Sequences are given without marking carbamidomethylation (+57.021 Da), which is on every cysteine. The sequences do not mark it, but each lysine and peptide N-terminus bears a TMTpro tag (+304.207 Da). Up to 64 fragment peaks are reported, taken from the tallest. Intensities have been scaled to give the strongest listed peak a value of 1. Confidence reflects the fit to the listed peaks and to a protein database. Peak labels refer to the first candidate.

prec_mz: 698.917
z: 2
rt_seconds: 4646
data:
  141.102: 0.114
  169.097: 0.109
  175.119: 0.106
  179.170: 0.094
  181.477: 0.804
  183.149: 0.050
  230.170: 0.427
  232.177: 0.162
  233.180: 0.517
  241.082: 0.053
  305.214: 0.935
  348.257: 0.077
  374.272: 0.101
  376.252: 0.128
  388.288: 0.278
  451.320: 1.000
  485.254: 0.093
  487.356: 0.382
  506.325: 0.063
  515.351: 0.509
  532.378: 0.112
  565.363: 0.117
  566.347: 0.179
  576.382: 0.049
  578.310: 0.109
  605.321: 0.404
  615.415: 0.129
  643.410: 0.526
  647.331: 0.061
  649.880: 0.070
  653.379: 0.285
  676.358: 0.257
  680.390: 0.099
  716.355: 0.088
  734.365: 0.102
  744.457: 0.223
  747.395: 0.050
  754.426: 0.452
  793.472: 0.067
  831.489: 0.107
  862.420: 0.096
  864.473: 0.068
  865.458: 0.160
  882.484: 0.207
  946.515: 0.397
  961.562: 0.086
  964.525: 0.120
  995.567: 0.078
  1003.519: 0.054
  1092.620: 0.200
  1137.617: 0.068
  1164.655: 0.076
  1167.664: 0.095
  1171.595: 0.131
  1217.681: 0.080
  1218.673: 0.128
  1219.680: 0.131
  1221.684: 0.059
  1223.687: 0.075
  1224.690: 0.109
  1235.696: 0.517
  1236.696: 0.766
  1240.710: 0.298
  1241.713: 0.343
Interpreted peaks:
451.320  y1
305.214  cleaved tag
643.410  b3
515.351  b2
754.426  y4
946.515  b6
487.356  a2
653.379  y3
744.457  b4
882.484  y5
566.347  y2
865.458  y5-NH3
615.415  a3
831.489  b5
374.272  a1
995.567  y6
864.473  y5-H2O
Suggested sequence: PLQTSDK (99%)
Modifications: only the fixed ones
Monoisotopic mass: 1395.8219 Da
Intensity explained: 41%
Bond coverage: 6 of 6
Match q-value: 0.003
Protein match: Rho guanine nucleotide exchange factor 7 (Arhgef7, Q9ES28)
Location: 279-285
Precursor neutral mass: 1395.819 Da
Residues whose order the peaks leave open: none

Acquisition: The study covers Homo sapiens and Mus musculus. Sample details: run type: fraction series; material: hippocampus; tmt channels: wild type and Crbn knockout mice (4 each); fraction: 10. Digestion: trypsin. Fragmentation: HCD; instrument: Orbitrap Eclipse.